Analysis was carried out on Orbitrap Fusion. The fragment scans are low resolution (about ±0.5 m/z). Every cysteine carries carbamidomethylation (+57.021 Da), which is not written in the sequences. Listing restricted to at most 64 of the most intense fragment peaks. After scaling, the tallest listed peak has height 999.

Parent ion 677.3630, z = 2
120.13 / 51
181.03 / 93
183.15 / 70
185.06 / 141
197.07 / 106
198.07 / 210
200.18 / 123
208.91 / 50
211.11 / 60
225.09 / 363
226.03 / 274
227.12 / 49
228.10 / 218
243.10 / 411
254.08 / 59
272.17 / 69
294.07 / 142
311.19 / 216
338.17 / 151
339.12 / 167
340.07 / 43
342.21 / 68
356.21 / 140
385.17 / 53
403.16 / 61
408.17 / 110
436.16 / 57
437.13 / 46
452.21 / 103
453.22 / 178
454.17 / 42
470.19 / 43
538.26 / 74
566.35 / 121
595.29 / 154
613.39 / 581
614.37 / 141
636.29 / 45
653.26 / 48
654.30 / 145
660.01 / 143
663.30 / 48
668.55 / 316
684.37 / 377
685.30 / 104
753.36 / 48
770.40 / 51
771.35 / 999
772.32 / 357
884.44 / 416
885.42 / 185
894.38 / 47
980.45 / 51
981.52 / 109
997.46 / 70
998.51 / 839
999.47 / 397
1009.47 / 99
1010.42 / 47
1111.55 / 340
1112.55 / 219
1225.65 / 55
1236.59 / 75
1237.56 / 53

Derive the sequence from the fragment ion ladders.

For the precursor at m/z 677.3630 in charge state 2+, the neutral mass is 1352.711 Da.

y series, read from the C-terminus, starting from water plus a proton (19.018):
y(n) 185.06: +166.04 = a gap, left open
y(n) 272.17: +87.11 = S
y(n) 403.16: +130.99 = M
y(n) 613.39: +210.23 = a gap that fits L/I + P (order open)
y(n) 684.37: +70.98 = A
y(n) 771.35: +86.98 = S
y(n) 884.44: +113.09 = L/I
y(n) 998.51: +114.07 = N
y(n) 1111.55: +113.04 = L/I
y(n) 1225.65: +114.10 = N
From: last y ion; to: whole peptide (MH+); difference: 128.07 = K/Q

With a proton (1.007) as the starting point, the b ladder from the N-terminus reads:
b2 243.10: +242.09 = a gap that fits E + L/I, or K/Q + N (order open)
b3 356.21: +113.11 = L/I
b4 470.19: +113.98 = N

These singly charged ions give only part of the sequence: (K/Q)NLNLSA[210.23 Da]MS[166.04 Da]. I and L are not distinguished.

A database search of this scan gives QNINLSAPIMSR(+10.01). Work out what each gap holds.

210.23 = PI (calculated 210.137)
166.04 = R(+10.01) (calculated 166.109)
Peptide mass: 1352.711 Da (calculated).

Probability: 99%
Matched peaks:
m/z 771.35: y7
m/z 998.51: y9
m/z 613.39: y5
m/z 884.44: y8
m/z 243.10: b2
m/z 999.47: y9+i
m/z 684.37: y6
m/z 225.09: b2-H2O
m/z 772.32: y7+i
m/z 1111.55: y10
m/z 668.55: parent-H2O²⁺
m/z 1112.55: y10+i
m/z 885.42: y8+i
m/z 453.22: b4-NH3
m/z 339.12: b3-NH3
m/z 595.29: y5-H2O
m/z 338.17: b3-H2O
m/z 185.06: y1
m/z 614.37: y5+i
m/z 356.21: b3
m/z 566.35: b5-NH3
m/z 981.52: y9-NH3
m/z 685.30: y6+i
m/z 452.21: b4-H2O
m/z 272.17: y2
m/z 403.16: y3
m/z 254.08: y2-H2O
m/z 1225.65: y11
m/z 385.17: y3-H2O
m/z 980.45: y9-H2O
m/z 653.26: b6-NH3
m/z 753.36: y7-H2O
m/z 470.19: b4
m/z 454.17: b4-NH3+i